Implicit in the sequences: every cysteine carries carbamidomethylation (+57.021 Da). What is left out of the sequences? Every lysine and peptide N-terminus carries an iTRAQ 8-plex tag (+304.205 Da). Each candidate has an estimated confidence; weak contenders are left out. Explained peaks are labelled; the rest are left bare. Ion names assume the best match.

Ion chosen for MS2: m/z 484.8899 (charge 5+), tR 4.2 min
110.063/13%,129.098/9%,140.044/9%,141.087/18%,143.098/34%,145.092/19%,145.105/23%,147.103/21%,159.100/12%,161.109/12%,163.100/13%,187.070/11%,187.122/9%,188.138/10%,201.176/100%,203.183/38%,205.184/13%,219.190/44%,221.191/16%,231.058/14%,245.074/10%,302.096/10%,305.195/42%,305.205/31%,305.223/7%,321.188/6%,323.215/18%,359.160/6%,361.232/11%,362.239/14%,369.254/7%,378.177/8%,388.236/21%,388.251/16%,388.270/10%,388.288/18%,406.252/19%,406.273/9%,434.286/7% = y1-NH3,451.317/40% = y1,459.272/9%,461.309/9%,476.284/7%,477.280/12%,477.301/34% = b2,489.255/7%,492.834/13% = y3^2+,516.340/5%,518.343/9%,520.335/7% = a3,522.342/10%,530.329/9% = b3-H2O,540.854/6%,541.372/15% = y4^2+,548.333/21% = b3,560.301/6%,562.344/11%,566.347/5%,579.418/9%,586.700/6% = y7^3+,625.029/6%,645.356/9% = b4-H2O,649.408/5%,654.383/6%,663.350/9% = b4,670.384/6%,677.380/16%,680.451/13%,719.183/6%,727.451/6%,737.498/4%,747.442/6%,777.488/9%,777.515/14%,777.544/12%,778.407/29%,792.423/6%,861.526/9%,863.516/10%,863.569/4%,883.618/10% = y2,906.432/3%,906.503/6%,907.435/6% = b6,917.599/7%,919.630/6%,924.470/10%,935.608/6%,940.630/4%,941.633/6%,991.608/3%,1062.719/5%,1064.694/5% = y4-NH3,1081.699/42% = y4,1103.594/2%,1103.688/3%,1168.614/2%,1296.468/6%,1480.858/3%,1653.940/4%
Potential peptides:
1) TAADDEKPTKK (confidence 99%)
Elemental formula: C78[13C]28H182N26[15N]4O32
Theoretical neutral mass: 2419.4357 Da
Precursor error: -9.3 ppm
Bond coverage: 8 of 10
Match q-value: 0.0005
Measured neutral mass: 2419.413 Da

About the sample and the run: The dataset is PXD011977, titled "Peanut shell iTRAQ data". The sample was taken from Arachis hypogaea. Experimental condition: run type: fraction series; material: shell; extract: high-pH reversed-phase peptide fraction; itraq channels: mixed treatment conditions. Enzymatic digestion was performed using trypsin. The mass spectrometer was TripleTOF 5600.